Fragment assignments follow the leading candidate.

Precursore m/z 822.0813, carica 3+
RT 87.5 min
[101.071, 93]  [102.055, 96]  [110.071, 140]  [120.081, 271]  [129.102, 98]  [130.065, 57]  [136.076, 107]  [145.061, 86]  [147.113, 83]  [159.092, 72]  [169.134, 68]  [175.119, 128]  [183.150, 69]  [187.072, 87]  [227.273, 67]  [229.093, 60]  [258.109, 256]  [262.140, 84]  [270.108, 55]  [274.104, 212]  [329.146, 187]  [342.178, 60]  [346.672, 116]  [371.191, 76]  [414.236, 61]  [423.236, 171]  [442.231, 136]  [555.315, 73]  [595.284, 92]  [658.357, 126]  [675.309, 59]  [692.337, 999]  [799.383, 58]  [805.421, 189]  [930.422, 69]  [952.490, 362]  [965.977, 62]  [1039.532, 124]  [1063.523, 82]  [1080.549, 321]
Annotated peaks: 101.071 [Q immonium] | 102.055 [E immonium] | 120.081 [F immonium] | 175.119 [y1] | 187.072 [b2] | 229.093 [internal NN] | 258.109 [b3] | 270.108 [internal PGD] | 329.146 [b4] | 342.178 [internal INN] | 346.672 [y6++] | 371.191 [internal DAAL] | 414.236 [a5] | 423.236 [y3] | 442.231 [b5] | 555.315 [b6] | 595.284 [y5] | 675.309 [y6-NH3] | 692.337 [y6] | 799.383 [b8] | 805.421 [y7] | 930.422 [b9] | 952.490 [y8] | 1063.523 [y9-NH3] | 1080.549 [y9]
Top hit: ADAALLDEMINNIQFIPGDFTR [99%]
Mods: none | Elemental formula: C109H170N28O35S | Error: +4.7 ppm | Matched intensity: 74% | Bonds covered: 14 of 21 | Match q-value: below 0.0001 | Measured neutral mass: 2463.222 Da | Residues the ladder does not order: A1-D2, D7-E8, I10-I13, G18-D19, F20-T21

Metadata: The proteins were cleaved with trypsin. Method used for fragmentation: HCD.